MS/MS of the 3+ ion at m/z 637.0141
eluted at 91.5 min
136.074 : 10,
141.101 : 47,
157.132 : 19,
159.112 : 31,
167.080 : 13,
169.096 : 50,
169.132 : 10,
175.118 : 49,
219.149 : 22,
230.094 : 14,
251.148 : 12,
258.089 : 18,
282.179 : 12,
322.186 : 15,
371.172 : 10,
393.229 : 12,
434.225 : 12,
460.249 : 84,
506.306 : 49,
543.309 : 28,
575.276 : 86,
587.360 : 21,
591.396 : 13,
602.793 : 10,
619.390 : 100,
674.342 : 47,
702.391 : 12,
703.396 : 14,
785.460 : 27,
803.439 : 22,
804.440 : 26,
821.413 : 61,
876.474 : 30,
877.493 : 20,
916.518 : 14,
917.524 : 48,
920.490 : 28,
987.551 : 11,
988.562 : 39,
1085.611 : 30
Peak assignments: 619.390 (b6), 575.276 (y5), 460.249 (y4), 821.413 (y7), 506.306 (b5), 175.118 (y1), 674.342 (y6), 876.474 (b8), 258.089 (int(PC[+57.0215])), 322.186 (b3), 230.094 (int(PC[+57.0215]-CO)), 591.396 (a6), 251.148 (b2), 282.179 (int(ALP)), 371.172 (int(LPC[+57.0215]))
Call: IHALALPC[+57.0215]LVFVN[+0.9840]GLDR
Confidence: 99%
PTMs: carbamidomethylation on C8 and deamidation on N13
Theoretical neutral mass: 1908.0291 Da
Error: -4.5 ppm
Backbone bonds with an ion: 10 of 16
Measured neutral mass: 1908.020 Da

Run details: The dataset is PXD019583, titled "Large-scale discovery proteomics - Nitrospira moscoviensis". The sample originates from Nitrospira moscoviensis. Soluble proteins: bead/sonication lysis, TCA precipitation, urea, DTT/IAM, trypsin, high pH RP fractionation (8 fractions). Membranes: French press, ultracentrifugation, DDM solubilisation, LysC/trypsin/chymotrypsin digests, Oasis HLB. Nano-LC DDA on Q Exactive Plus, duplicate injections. Experimental condition: run type: fraction series; strain: M-1; genome: NZ_CP011801.1; material: cells; medium: NOB mineral salts medium with nitrite; setting: membrane bioreactor, steady state; extract: soluble protein fraction, high pH reversed-phase fractionated; fraction: high pH fraction 8. Enzyme used for proteolysis: trypsin.